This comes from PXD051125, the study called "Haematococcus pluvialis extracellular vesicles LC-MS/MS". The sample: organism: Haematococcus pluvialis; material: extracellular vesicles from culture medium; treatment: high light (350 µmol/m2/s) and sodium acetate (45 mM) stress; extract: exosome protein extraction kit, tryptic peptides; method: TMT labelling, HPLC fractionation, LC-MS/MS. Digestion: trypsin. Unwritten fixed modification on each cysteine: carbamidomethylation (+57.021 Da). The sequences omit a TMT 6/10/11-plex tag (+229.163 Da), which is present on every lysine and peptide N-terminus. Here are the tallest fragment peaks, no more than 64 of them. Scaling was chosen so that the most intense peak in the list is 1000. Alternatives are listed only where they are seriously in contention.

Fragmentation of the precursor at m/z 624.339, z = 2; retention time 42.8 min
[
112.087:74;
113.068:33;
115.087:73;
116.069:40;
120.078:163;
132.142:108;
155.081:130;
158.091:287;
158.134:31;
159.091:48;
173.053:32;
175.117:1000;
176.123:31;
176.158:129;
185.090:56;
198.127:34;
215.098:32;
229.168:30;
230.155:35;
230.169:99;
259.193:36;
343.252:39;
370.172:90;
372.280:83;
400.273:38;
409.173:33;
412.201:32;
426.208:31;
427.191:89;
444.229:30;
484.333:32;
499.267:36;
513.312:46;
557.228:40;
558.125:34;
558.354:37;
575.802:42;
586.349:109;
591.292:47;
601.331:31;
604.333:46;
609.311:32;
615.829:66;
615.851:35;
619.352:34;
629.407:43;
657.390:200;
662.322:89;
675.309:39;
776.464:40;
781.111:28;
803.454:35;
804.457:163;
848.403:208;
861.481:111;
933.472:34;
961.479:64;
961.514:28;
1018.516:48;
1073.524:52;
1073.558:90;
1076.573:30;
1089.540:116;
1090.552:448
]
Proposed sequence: GLWAFGPDR
Posterior probability: 0.99
PTMs: only the fixed ones
Elemental formula: C56[13C]4H87N14[15N]O14
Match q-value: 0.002
From protein: Tr-type G domain-containing protein (HaLaN_22980, A0A6A0A0S6)
Protein positions: 150-158
Order taken from the database: P7-D8
Fragment assignments: 112.09 (imm(R-NH3)) | 120.08 (imm(F)) | 155.08 (int. GP) | 158.09 (y1-NH3) | 159.09 (imm(W)) | 175.12 (y1) | 176.12 (y1 M+1) | 230.17 (cleaved tag) | 259.19 (a1) | 370.17 (y3-NH3) | 372.28 (a2) | 400.27 (b2) | 426.21 (y4-H2O) | 427.19 (y4-NH3) | 558.35 (a3) | 586.35 (b3) | 591.29 (y5) | 615.83 (prec-NH3²⁺) | 657.39 (b4) | 662.32 (y6) | 776.46 (a5) | 804.46 (b5) | 848.40 (y7) | 861.48 (b6) | 961.48 (y8) | 1073.56 (b8)